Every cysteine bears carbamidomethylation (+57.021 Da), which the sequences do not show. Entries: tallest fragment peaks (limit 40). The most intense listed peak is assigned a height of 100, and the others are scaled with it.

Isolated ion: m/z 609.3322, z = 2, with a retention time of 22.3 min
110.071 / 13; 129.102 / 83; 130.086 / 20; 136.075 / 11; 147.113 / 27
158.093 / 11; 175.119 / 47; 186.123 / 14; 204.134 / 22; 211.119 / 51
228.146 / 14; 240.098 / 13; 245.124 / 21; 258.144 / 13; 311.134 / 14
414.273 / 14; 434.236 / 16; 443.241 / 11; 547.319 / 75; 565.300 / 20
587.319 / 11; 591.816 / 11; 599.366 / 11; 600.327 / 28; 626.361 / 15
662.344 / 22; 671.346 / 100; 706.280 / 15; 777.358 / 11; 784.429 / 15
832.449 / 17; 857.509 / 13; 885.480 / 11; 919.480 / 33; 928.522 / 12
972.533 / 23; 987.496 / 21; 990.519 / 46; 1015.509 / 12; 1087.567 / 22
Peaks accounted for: {"y1-NH3+": 158.093, "y1+": 175.119, "b2-NH3+": 211.119, "b2+": 228.146, "y2-NH3+": 245.124, "int(SGI)": 258.144, "y4+": 434.236, "b5+": 443.241, "y5+": 547.319, "y11-NH3++": 565.300, "precursor-H2O++": 600.327, "y6+": 662.344, "b7+": 671.346, "b8+": 784.429, "y8+": 832.449, "b9+": 885.480, "y9+": 919.480, "y10+": 990.519}
Interpretation: ARASGIDLTASR - 99%
Modified residues: none | Formula: C49H88N18O18 | Error: -2.1 ppm | Matched intensity: 58% | Cleavages seen: 9 of 11 | Neutral mass: 1216.650 Da | Stretches of unproven order: A1-R2, A10-S11

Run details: Conditions of this sample: run type: standard. Ion dissociation was performed by HCD. Sample: chemically synthesised peptides.